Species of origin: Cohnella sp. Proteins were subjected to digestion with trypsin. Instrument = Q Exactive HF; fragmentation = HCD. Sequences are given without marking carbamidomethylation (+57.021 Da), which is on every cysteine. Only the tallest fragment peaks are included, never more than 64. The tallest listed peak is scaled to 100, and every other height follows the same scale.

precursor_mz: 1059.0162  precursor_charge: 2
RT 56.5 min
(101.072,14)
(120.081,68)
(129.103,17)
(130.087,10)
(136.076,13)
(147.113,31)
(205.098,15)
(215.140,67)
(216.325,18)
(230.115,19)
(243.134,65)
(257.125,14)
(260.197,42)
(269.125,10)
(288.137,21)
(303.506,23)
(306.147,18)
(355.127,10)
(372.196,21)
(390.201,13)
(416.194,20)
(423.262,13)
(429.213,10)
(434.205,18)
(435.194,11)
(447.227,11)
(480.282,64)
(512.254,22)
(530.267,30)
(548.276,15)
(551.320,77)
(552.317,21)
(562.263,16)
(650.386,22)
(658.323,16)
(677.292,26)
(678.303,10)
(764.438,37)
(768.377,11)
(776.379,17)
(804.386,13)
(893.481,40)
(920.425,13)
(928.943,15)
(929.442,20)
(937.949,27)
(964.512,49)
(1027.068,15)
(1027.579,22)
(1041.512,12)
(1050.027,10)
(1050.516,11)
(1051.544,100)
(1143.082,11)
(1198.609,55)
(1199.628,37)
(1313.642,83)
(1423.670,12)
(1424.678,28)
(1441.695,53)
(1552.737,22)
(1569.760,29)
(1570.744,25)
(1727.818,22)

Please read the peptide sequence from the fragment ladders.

The precursor at m/z 1059.0162 with charge 2+ has a neutral mass of 2116.018 Da.

Reading the y ions from the C-terminus, with water plus a proton (19.018) as the start:
y1 147.113: +128.095 = K
y2 260.197: +113.084 = L/I
y3 423.262: +163.065 = Y
y4 480.282: +57.020 = G
y5 551.320: +71.038 = A
y6 650.386: +99.066 = V
y7 764.438: +114.052 = N
y8 893.481: +129.043 = E
y9 964.512: +71.031 = A
y10 1051.544: +87.032 = S
y11 1198.609: +147.065 = F
y12 1313.642: +115.033 = D
y13 1441.695: +128.053 = Q
y14 1569.760: +128.065 = Q
y16 1727.818: +158.058 = maybe A + S, or G + T; order not shown
MH+ exceeds the last y ion by 389.21, corresponding to a gap, left open

b ions in order from the N-terminus, measured from a proton (1.007):
b2 243.134: +242.127 = maybe E + L/I, or K + N; order not shown
b3 390.201: +147.067 = F
b4 447.227: +57.026 = G
b5 548.276: +101.049 = T
b7 804.386: +256.110 = a mass that would fit Q + Q

From these steps alone: {242.127}FGTQQDFSAENVAGYLK. I and L are not distinguished.

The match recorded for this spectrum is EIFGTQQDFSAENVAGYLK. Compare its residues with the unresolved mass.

EI weighs 242.127, for the gap of 242.127.
Whole peptide: calculated 2116.011 Da, measured 2116.018.

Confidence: near certain
What each peak is:
y10 1051.544
y12 1313.642
y5 551.320
Imm-F 120.081
a2 215.140
b2 243.134
y4 480.282
y11 1198.609
y13 1441.695
y9 964.512
y2 260.197
y8 893.481
y7 764.438
y1 147.113
b5-H2O 530.267
y14 1569.760
y13-NH3 1424.678
y17 2+ 937.949
y14-NH3 1552.737
y6 650.386
y16 1727.818
int FGT-H2O 288.137
b3-H2O 372.196
y17-NH3 2+ 929.442
int TQ 230.115
int FGT 306.147
int FGTQ 434.205
y14-H2O 2+ 776.379
y1-H2O 129.103
b6-H2O 658.323
y17-H2O 2+ 928.943
b5 548.276
int FG 205.098
Imm-Q 101.072
int QQ 257.125
y3 423.262
b7 804.386
b3 390.201
Imm-Y 136.076
y13-H2O 1423.670
p-NH3 2+ 1050.516
b4 447.227
b4-H2O 429.213
p-H2O 2+ 1050.027
y1-NH3 130.087